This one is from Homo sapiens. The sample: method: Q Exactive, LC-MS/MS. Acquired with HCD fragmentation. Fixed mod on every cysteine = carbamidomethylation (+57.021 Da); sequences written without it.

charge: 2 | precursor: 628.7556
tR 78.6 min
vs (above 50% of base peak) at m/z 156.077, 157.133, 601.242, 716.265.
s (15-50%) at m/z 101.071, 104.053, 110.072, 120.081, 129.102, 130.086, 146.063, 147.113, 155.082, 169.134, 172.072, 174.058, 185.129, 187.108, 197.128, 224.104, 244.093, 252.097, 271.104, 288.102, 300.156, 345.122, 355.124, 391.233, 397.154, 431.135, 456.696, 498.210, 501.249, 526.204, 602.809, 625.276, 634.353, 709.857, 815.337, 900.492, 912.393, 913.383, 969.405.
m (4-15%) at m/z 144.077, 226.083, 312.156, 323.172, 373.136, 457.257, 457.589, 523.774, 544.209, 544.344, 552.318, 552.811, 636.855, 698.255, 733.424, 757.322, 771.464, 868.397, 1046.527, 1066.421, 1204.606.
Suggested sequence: [+42.0106]-MNGPVDGLCDH [confident]
PTMs: acetylation on the N-terminus
Elemental formula: C50H77N15O19S2
Explained intensity: 52%
Bonds covered: 10 of 10
Source protein: S-adenosylmethionine synthase isoform type-1 (MAT1A, Q00266)
Species: Homo sapiens
Observed mass: 1255.497 Da
Peak annotations: 156.077 y1 | 271.104 y2 | 431.135 y3 | 544.209 y4 | 601.242 y5 | 716.265 y6 | 815.337 y7 | 912.393 y8 | 456.696 y8^2 | 969.405 y9 | 174.058 b1 | 288.102 b2 | 345.122 b3 | 526.204 y4-18 | 698.255 y6-18 | 1066.421 y10-17 | 146.063 a1 | 144.077 internal-NG-28 | 155.082 internal-GP | 169.134 internal-PV-28 | 172.072 internal-NG | 197.128 internal-PV | 312.156 internal-PVD | 104.053 immonium M | 110.072 immonium H